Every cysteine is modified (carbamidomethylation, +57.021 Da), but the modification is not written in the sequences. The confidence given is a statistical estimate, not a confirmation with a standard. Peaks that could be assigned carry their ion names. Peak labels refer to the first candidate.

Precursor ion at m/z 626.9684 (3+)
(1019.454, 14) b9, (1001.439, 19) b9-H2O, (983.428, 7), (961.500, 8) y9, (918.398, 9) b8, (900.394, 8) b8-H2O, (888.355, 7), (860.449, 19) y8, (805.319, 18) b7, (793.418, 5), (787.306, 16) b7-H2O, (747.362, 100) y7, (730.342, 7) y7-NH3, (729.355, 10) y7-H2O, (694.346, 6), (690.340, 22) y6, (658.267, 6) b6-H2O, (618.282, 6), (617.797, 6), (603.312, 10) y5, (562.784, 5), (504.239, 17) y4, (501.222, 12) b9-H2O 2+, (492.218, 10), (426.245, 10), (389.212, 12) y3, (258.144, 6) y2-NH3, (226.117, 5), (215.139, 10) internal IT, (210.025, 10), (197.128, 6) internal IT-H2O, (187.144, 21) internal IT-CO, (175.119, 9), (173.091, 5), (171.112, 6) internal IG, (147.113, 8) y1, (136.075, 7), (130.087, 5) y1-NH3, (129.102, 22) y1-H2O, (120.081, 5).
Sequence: ESDKSEEITIGSVDNQK (prob. 99%)
Chemical formula: C76H127N21O34 | Theoretical neutral mass: 1877.8854 Da | Precursor error: -1.1 ppm | Explained intensity: 79% | Backbone bonds with an ion: 9 of 16 | Residues the ladder does not order: E1-E7, N15-Q16

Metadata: Protease used: trypsin. Fragmentation was carried out by HCD.